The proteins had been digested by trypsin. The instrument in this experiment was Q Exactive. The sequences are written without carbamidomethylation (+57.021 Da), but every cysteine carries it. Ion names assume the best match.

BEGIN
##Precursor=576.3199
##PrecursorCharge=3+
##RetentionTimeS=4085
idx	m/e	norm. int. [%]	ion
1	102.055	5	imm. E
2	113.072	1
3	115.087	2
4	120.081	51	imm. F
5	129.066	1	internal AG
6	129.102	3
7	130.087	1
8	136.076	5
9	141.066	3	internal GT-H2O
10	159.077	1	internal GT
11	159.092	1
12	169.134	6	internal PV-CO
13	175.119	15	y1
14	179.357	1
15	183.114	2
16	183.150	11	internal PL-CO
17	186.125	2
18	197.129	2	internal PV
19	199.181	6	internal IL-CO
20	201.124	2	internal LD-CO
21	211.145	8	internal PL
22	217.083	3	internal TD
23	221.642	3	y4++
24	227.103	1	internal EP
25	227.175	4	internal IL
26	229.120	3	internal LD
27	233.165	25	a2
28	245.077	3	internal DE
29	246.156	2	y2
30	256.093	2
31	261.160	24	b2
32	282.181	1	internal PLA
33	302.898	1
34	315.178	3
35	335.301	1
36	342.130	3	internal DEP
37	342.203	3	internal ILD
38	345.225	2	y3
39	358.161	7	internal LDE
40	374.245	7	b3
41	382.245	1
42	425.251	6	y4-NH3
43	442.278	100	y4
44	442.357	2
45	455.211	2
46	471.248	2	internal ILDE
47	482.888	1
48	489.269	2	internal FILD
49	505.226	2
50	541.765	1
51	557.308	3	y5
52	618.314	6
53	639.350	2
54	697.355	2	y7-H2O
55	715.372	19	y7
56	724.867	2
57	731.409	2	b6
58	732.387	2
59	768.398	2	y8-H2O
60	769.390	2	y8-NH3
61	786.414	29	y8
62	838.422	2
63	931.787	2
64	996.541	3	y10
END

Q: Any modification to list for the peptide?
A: The answer is no.

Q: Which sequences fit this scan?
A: LFILDEPLAGTDPVAR
Confidence: high, 99%

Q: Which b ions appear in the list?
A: b2, b3 and b6.

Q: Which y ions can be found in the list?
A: y1, y2, y3, y4, y5, y7, y8 and y10.

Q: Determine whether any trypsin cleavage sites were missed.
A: Count: 0.